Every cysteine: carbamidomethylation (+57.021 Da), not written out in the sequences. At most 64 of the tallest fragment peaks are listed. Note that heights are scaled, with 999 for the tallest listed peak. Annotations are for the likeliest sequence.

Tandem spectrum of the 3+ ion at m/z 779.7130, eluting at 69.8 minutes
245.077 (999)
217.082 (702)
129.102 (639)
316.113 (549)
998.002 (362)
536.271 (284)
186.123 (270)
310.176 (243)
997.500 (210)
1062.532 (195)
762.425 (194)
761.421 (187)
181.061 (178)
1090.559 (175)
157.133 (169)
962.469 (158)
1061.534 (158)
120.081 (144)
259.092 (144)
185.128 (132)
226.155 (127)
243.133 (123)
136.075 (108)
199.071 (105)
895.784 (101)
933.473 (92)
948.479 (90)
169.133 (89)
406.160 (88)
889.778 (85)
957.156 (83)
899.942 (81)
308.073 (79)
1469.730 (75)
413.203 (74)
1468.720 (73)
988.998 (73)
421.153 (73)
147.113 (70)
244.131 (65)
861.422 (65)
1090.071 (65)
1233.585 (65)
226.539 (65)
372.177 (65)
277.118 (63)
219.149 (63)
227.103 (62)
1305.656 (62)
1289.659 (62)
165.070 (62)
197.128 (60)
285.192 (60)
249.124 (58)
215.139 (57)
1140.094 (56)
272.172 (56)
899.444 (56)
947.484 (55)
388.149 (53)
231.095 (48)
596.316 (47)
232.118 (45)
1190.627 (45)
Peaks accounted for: [(272.172, "y2 +PR"), (861.422, "y7"), (962.469, "y8 +T"), (1061.534, "y9 +V"), (1289.659, "y11 +DI"), (308.073, "b2 +M(+15.99)C"), (421.153, "b3 +L"), (1062.532, "y9 M+1")]
Proposed sequence: M(+15.99)CLVEVDGKDIVTSCTLQPR
Confidence in the match: 90%
Chemical formula: C96H165N27O34S3 | Monoisotopic mass: 2336.1174 Da | Precursor error: -0.1 ppm | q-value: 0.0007 | Protein: Hydrogenase, Fe-only (Ferpe_0862, H9UBT3) | Precursor neutral mass: 2336.117 Da | Order not fixed by the main ion series: M1-C2, V4-K9, D10-I11, S14-Q18, P19-R20

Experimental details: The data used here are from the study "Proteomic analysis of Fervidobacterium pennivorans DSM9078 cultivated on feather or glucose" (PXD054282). Species: Fervidobacterium pennivorans DSM 9078. Conditions of this sample: strain: DSM 9078; genome: CP003260. Proteins were digested with trypsin. Spectrometer: Orbitrap Exploris 480.